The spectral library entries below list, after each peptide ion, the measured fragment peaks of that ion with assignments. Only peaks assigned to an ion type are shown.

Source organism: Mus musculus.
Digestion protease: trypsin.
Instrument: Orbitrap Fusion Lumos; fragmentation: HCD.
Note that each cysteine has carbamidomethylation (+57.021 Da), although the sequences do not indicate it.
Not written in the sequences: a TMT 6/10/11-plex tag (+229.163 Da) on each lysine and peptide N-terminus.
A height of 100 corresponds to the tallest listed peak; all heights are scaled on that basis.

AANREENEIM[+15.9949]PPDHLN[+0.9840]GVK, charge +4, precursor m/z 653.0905
230.170 21 intact tag
310.139 30 int. PPD
372.244 5 b2
376.275 38 y1
447.198 8 int. PPDH
450.741 5 b6^2
475.344 9 y2
507.762 9 b7^2
532.365 100 y3
572.283 59 b8^2
603.838 14 y9^2
628.825 41 b9^2
630.366 6 y4-NH3
647.392 99 y4
675.309 8 int. PPDHLN[+0.9840]
702.343 45 b10^2
760.476 33 y5
856.909 18 b13^2
857.410 25 b13^2 13C
1126.532 5 b8-NH3
1143.558 10 b8
1256.643 9 b9
1339.678 12 b10-CH4SO
1403.676 5 b10
Posterior probability: 0.99

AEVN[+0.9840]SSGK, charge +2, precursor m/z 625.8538
230.170 100 intact tag
273.212 24 a1
301.207 22 b1
376.276 50 y1
402.255 14 a2
430.249 41 b2
433.296 16 y2
520.328 18 y3
607.361 72 y4
616.849 13 prec-H2O^2
644.345 65 b4
722.387 19 y5
731.376 15 b5
818.410 16 b6
821.456 36 y6
950.500 15 y7
Posterior probability: 0.99